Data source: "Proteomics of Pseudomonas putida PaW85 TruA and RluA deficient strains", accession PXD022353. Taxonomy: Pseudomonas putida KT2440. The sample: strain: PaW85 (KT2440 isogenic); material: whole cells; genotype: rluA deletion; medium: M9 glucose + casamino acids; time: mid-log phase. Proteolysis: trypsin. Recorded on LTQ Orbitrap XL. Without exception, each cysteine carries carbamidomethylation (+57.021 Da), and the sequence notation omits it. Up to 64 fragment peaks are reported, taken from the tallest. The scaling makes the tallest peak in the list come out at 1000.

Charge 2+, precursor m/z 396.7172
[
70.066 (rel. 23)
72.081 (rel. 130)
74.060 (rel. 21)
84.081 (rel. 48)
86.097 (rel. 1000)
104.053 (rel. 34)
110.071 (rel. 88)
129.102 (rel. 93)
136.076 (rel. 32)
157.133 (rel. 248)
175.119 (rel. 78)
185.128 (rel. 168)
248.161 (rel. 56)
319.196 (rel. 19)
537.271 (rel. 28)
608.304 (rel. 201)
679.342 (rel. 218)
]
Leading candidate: IAASMATK
Estimated confidence: 99%
PTMs: none
Elemental formula: C33H61N9O11S
Monoisotopic mass: 791.4211 Da
Error: -1.6 ppm
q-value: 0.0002
Neutral mass: 791.420 Da
Order taken from the database: S4-M5, T7-K8
Peaks accounted for: 248.161: y2 +TK, 319.196: y3 +A, 537.271: y5 +SM, 608.304: y6 +A, 679.342: y7 +A, 185.128: b2 +IA, 129.102: y1-H2O, 157.133: a2, 74.060: T immonium, 84.081: K-NH3 immonium, 86.097: L/I immonium, 104.053: M immonium